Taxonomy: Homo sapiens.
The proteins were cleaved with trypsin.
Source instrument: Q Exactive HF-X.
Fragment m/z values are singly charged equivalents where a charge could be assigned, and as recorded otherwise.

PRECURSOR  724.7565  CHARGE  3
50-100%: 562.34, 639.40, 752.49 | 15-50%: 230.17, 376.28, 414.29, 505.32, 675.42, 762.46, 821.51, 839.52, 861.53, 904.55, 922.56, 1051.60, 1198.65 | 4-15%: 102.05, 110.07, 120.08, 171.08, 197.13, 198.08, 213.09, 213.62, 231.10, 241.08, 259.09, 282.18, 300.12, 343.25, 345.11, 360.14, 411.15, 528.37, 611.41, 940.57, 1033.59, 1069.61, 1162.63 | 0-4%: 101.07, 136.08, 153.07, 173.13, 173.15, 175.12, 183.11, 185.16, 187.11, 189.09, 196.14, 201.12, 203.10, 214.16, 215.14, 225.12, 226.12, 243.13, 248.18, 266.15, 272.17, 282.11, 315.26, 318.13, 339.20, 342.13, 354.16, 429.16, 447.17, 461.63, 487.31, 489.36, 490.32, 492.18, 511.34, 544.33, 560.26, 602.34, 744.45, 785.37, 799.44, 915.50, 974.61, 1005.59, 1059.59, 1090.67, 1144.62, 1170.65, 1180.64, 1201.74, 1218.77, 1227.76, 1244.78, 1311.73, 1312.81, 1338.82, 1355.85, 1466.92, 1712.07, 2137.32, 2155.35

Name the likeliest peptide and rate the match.
[TMT6plex]-IAPQLSTEELVSLGEK[TMT6plex], probability 99%

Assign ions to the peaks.
376.28: y1, 505.32: y2, 562.34: y3, 675.42: y4, 762.46: y5, 861.53: y6, 974.61: y7, 343.25: b1, 414.29: b2, 511.34: b3, 639.40: b4, 752.49: b5, 839.52: b6, 940.57: b7, 1069.61: b8, 1198.65: b9, 1311.73: b10, 487.31: y2-H2O, 544.33: y3-H2O, 744.45: y5-H2O, 821.51: b6-H2O, 922.56: b7-H2O, 1051.60: b8-H2O, 1180.64: b9-H2O, 315.26: a1, 611.41: a4, 1170.65: a9, 171.08: internal ST-H2O, 173.13: internal LS-CO, 183.11: internal LS-H2O, 187.11: internal VS, 189.09: internal ST, 201.12: internal LS, 203.10: internal TE-CO, 213.09: internal TE-H2O, 215.14: internal EL-CO, 225.12: internal EL-H2O, 226.12: internal PQ, 231.10: internal TE, 241.08: internal EE-H2O, 243.13: internal EL, 259.09: internal EE, 300.12: internal STE-H2O, 318.13: internal STE, 339.20: internal PQL, 342.13: internal TEE-H2O, 360.14: internal TEE, 447.17: internal STEE, 101.07: immonium Q, 102.05: immonium E, 230.17: intact tag

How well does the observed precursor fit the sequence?
Calculated m/z 724.7558 implies an error of +1.0 ppm.